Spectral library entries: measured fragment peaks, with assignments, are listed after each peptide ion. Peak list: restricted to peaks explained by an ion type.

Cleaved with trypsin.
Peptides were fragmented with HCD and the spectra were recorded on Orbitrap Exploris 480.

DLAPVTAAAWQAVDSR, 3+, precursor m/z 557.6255
<159.094, 58> = imm W
<169.135, 27> = int. PV-CO
<175.121, 32> = y1
<197.130, 15> = int. PV
<201.125, 100> = a2
<229.120, 89> = b2
<262.152, 65> = y2
<280.168, 12> = int. PVT-H2O
<298.178, 18> = int. PVT
<300.159, 16> = b3
<329.169, 12> = y6-H2O 2+
<369.217, 11> = int. APVT
<377.180, 17> = y3
<440.254, 17> = int. PVTAA
<476.248, 22> = y4
<547.287, 81> = y5
<658.323, 14> = y6-NH3
<675.347, 58> = y6
<677.357, 14> = y13-H2O 2+
<861.424, 38> = y7
<932.469, 33> = y8
<1003.516, 22> = y9
<1175.594, 34> = y11
Posterior probability: 99%

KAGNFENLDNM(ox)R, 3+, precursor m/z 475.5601
<102.056, 96> = imm E
<112.088, 15> = imm R-NH3
<120.081, 92> = imm F
<175.120, 86> = y1
<354.179, 33> = b4-NH3
<371.206, 23> = b4
<372.204, 53> = y3-CH4SO
<436.202, 51> = y3
<487.227, 72> = y4-CH4SO
<490.280, 14> = a5
<501.244, 33> = b5-NH3
<518.277, 63> = b5
<551.226, 100> = y4
<600.311, 25> = y5-CH4SO
<647.324, 36> = b6
<744.328, 24> = b7-NH3
<761.356, 69> = b7
<778.352, 24> = y6
Posterior probability: 99%

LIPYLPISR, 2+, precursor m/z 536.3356
<136.077, 5> = imm Y
<175.120, 5> = y1
<183.149, 1> = int. IP-CO
<199.181, 59> = a2
<211.146, 3> = int. IP
<227.176, 13> = b2
<233.130, 45> = int. PY-CO
<236.647, 1> = y4 2+
<245.127, 2> = y2-NH3
<261.125, 62> = int. PY
<293.191, 2> = y5 2+
<374.209, 19> = int. IPY
<423.250, 50> = y7 2+
<423.750, 52> = y7 2+ isotope
<454.282, 1> = y4-H2O
<455.263, 6> = y4-NH3
<471.263, 1> = int. PYLP
<472.290, 100> = y4
<568.348, 1> = y5-NH3
<585.375, 59> = y5
<731.416, 1> = y6-NH3
<748.439, 36> = y6
<828.471, 3> = y7-NH3
<845.493, 80> = y7
Posterior probability: 99%

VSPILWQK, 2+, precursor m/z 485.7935
<101.071, 5> = imm Q
<129.103, 17> = y1-H2O
<130.087, 6> = y1-NH3
<147.115, 10> = y1
<157.098, 3> = int. SP-CO
<159.114, 47> = a2
<183.150, 50> = int. PI-CO
<185.095, 5> = int. SP
<187.109, 29> = b2
<211.145, 29> = int. PI
<257.164, 4> = y2-H2O
<258.147, 7> = y2-NH3
<272.176, 5> = int. LW-CO
<275.173, 16> = y2
<300.174, 5> = int. LW
<315.148, 6> = int. WQ
<324.230, 14> = int. PIL
<392.742, 100> = y6 2+
<436.256, 6> = y7 2+
<461.253, 31> = y3
<510.309, 9> = int. PILW
<557.315, 5> = y4-NH3
<574.339, 79> = y4
<687.422, 37> = y5
<784.475, 64> = y6
<871.515, 16> = y7
Posterior probability: 99%